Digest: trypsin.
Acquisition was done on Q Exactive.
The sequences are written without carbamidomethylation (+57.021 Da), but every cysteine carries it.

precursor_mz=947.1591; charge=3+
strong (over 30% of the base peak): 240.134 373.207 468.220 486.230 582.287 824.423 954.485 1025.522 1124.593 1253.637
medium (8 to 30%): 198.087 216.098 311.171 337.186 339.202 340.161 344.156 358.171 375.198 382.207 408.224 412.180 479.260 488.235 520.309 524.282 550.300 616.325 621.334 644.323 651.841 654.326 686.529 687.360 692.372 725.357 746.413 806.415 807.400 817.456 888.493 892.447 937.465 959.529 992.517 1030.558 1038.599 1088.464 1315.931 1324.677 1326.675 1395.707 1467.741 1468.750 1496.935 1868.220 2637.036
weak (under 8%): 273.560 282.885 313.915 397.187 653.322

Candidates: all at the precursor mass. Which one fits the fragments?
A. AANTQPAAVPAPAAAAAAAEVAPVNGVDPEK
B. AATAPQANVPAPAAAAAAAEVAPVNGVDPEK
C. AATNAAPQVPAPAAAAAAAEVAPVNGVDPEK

The answer is A. Looking at matched b and y ions, we get 15 for A, 12 for B and 13 for C.

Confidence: 0.99
Marked peaks:
mz,ion
198.09,int(NT-H2O)
216.10,int(NT)
240.13,int(PAA)
311.17,int(PVN)
337.19,int(PAPA)
339.20,int(PAAV)
340.16,b4-H2O
344.16,int(NTQ)
358.17,b4
373.21,y3
382.21,int(APVN)
408.22,int(PAPAA)
468.22,b5-H2O
479.26,int(PAPAAA)
486.23,b5
488.24,y4
582.29,int(PVNGVD)
644.32,y6
654.33,b7
725.36,b8
806.42,b9-H2O
807.40,b9-NH3
824.42,b9
937.47,y9-NH3
954.49,y9
992.52,b11
1025.52,y10
1124.59,y11
1253.64,y12
1324.68,y13
1395.71,y14